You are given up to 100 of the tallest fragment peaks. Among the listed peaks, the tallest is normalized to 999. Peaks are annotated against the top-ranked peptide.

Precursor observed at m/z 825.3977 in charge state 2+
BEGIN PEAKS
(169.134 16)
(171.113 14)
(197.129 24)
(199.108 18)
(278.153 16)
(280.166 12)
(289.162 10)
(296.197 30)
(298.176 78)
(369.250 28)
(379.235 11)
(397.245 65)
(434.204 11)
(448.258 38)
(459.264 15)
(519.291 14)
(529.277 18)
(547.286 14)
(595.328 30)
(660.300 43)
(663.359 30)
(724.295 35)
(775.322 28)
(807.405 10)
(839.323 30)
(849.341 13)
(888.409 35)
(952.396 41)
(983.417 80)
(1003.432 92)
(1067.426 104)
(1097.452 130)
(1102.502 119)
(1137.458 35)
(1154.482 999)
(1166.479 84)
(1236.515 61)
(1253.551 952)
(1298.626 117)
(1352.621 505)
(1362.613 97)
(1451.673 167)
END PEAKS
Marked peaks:
mz,ion
289.162,y2
459.264,y4
663.359,y6
983.417,y8
1097.452,y9
1154.482,y10
1253.551,y11
1352.621,y12
199.108,b2
298.176,b3
397.245,b4
1137.458,y10-NH3
1236.515,y11-NH3
280.166,b3-H2O
379.235,b4-H2O
171.113,a2
369.250,a4
169.134,int. PV-CO
197.129,int. PV
296.197,int. PVV
ID: TPVVVGNC[Carbamidomethyl]C[Carbamidomethyl]GFAVNR (firm)
Molecular formula: C69H112N22O21S2
Calculated monoisotopic mass: 1648.7814 Da
Mass error: -0.3 ppm
Share of listed intensity explained: 73%
Bond coverage: 9 of 14
Residues the ladder does not order: T1-P2, G10-F11, A12-V13, N14-R15

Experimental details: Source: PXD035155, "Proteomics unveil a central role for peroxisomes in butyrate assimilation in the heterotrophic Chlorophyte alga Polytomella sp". Origin (species): Polytomella sp. SAG 198.80. The protein sample was treated with trypsin for digestion. Spectrometer: Q Exactive HF.